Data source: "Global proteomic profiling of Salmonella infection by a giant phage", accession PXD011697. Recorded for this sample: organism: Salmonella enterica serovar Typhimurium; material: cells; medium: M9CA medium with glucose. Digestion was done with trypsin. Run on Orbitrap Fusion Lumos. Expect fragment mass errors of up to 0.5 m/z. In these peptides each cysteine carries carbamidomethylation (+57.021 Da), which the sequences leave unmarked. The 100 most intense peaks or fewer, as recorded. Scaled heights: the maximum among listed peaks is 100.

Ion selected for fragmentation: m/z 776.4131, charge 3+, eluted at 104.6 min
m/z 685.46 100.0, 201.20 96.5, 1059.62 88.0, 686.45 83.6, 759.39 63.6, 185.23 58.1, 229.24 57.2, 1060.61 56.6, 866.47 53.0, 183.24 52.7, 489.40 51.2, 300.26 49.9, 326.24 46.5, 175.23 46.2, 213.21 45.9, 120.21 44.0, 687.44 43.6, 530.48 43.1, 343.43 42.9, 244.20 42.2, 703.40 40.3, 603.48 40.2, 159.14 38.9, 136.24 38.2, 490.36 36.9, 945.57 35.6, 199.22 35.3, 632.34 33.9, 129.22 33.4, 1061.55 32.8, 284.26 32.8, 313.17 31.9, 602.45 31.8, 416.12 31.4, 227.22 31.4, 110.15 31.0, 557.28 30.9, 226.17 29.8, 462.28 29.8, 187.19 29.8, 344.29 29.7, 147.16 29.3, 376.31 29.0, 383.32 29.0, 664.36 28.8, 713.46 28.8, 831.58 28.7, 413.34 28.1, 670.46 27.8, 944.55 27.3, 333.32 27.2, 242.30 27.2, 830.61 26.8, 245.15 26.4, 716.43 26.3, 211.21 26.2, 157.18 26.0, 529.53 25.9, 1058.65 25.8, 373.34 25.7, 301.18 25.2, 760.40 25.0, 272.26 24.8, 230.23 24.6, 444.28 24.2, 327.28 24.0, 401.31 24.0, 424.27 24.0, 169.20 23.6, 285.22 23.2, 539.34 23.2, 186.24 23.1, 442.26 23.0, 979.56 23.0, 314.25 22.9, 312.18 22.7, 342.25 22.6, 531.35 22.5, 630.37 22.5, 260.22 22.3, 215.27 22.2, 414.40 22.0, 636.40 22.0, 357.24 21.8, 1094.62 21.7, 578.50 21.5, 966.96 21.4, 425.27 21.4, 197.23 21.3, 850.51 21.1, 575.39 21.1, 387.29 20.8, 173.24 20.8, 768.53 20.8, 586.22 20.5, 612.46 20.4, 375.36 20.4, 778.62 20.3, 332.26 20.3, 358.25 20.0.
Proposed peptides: unknown
Measured neutral mass: 2326.217 Da